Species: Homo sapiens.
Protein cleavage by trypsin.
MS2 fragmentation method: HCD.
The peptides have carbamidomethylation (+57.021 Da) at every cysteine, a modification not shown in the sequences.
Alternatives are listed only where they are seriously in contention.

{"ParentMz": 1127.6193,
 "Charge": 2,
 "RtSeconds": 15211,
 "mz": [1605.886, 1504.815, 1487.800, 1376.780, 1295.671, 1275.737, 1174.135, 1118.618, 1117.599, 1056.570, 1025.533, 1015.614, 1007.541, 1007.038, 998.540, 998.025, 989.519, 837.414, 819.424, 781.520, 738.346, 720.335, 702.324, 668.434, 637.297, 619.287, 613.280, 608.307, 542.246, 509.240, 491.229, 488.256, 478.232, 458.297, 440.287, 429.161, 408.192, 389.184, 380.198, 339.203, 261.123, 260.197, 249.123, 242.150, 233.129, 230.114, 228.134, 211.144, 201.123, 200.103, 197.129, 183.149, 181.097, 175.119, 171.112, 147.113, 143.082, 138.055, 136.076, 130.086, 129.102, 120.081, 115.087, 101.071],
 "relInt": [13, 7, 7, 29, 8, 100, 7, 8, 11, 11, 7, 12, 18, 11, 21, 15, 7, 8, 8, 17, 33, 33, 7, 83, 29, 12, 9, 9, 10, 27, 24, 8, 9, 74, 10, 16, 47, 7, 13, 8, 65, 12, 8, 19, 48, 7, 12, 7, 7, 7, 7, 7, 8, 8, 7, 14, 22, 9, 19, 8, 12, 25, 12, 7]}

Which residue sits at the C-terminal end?
K, that is, lysine.

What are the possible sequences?
(carb)-VVPYFTQTPYSFLPLPTIK
Probability correct: 99%

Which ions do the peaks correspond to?
m/z 1275.74: y11
m/z 668.43: y6
m/z 458.30: y4
m/z 261.12: internal-PY
m/z 233.13: internal-PY-CO
m/z 408.19: internal-PYF
m/z 738.35: internal-PYFTQT
m/z 1376.78: y12
m/z 637.30: internal-PYFTQ
m/z 509.24: internal-PYFT
m/z 120.08: immonium F
m/z 143.08: b1
m/z 136.08: immonium Y
m/z 242.15: b2
m/z 1007.54: y17++ isotope
m/z 781.52: y7
m/z 998.03: y17-H2O++
m/z 147.11: y1
m/z 1605.89: y14
m/z 115.09: a1
m/z 129.10: y1-H2O
m/z 260.20: y2
m/z 1015.61: y9
m/z 1056.57: y18++
m/z 1007.04: y17++
m/z 440.29: y4-H2O
m/z 608.31: internal-PYSFL
m/z 478.23: internal-FTQT
m/z 249.12: internal-FT
m/z 130.09: y1-NH3
m/z 339.20: b3
m/z 183.15: internal-LP-CO
m/z 197.13: internal-VP
m/z 230.11: internal-TQ
m/z 101.07: immonium Q
m/z 1487.80: y13-NH3
m/z 211.14: internal-LP

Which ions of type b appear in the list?
b1, b2 and b3.

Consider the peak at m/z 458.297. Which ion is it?
m/z: 458.297 | Ion: y4 | Description: the last 4 residues (PTIK), charge 1+